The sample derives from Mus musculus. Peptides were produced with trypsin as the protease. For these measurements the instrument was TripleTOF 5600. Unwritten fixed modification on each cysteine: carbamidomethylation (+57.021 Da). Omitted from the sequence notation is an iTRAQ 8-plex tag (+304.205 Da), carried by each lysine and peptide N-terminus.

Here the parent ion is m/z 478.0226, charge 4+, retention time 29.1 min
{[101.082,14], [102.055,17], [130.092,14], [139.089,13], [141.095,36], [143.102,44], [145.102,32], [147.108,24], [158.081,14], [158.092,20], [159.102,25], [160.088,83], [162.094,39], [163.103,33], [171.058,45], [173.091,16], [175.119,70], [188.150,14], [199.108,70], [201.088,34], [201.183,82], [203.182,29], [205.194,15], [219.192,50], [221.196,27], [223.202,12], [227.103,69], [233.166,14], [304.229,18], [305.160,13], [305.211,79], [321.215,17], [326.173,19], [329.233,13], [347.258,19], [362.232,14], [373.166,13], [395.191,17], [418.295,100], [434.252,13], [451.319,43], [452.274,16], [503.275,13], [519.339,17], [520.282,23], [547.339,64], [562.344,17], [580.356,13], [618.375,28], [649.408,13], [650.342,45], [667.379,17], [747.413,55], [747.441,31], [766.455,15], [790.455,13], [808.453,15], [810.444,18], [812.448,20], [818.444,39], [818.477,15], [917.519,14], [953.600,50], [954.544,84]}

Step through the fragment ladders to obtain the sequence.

The precursor ion at m/z 478.0226 carries charge 4+, so its neutral mass is 1908.061 Da.

Series: y; read from: C-terminus; start: water plus a proton (19.018):
y1 451.319: +432.301 = K(+304.21)
y2 580.356: +129.037 = E
y3 667.379: +87.023 = S
y4 766.455: +99.076 = V
MH+ exceeds the last y ion by 1142.61, corresponding to a gap, not read here

The b series is read from the N-terminus and starts from a proton (1.007):
b1 418.295: +417.288 = L/I with the terminal +304.21
b2 547.339: +129.044 = E
b3 618.375: +71.036 = A
b4 747.413: +129.038 = E
b5 818.444: +71.031 = A
b6 917.519: +99.075 = V

b 917.519 plus y 766.455 differs from the neutral mass plus two protons by 226.10 = a mass that would fit E + P

Putting the steps together: LEAEAV[226.10 Da]VSEK. This is not a full sequence. Each L may be isoleucine.

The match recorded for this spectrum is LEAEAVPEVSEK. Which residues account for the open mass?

PE accounts for the 226.10 gap (calc. 226.095).
Calculated mass 1908.067 Da; observed 1908.061 Da.

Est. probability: 0.99
Interpreted peaks:
ion	m/z
b1	418.30
whole tag	305.21
b2	547.34
b4	747.41
y1	451.32
b5	818.44
b3	618.38
y2-18	562.34
y3	667.38
imm. E	102.06
a2	519.34
y4	766.46
b6	917.52
y2	580.36
a5	790.46